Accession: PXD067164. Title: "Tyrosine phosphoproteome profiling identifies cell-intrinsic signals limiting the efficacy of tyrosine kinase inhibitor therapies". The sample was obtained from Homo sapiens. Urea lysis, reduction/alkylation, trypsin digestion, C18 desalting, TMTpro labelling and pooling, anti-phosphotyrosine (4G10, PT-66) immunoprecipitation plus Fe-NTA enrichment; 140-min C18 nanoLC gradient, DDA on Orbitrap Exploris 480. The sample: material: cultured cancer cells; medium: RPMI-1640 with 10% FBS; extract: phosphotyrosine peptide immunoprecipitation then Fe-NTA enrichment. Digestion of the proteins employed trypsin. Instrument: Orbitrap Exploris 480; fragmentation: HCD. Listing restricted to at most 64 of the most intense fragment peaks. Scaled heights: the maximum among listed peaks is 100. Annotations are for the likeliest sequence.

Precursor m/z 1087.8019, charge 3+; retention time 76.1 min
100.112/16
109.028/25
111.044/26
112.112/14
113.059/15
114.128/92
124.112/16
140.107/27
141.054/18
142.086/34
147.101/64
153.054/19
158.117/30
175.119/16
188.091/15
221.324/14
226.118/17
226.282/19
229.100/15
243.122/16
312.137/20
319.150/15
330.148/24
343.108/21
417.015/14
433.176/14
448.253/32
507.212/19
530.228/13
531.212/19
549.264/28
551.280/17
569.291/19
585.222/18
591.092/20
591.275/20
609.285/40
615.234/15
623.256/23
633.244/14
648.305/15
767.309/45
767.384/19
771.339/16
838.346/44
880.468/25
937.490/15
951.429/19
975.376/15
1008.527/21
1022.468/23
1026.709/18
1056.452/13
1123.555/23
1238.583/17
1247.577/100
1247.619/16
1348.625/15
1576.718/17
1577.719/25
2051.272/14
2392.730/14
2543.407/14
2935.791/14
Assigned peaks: y1+ at 175.119, PGA internal at 226.118, PMT-H2O internal at 312.137, PMT internal at 330.148, y6+ at 623.256, y8+ at 767.309, b5+ at 767.384, y9+ at 838.346, b6+ at 880.468, b7+ at 937.490, y10+ at 951.429, y19-NH3++ at 975.376, b8+ at 1008.527, y11+ at 1022.468, b9+ at 1123.555, b10+ at 1238.583, y14+ at 1247.577, y15+ at 1348.625, y17+ at 1576.718, y17+ 13C at 1577.719
Candidate peptides:
1. [TMTpro]-SSSSNLGADDGY[Phospho]M[Oxidation]PMTPGAALAGSGSGSC[Carbamidomethyl]R 0.90
2. [TMTpro]-SSSSNLGADDGY[Phospho]MPM[Oxidation]TPGAALAGSGSGSC[Carbamidomethyl]R 0.05
Too few site-determining ions to place the modification firmly.
Modifications: a TMTpro tag on the N-terminus, phosphorylation on Y12, oxidation on M13 and carbamidomethylation on C29
Theoretical neutral mass: 3260.3746 Da
Intensity explained: 36%
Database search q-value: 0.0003
Protein: Insulin receptor substrate 2 (IRS2, Q9Y4H2)
Taxon: Homo sapiens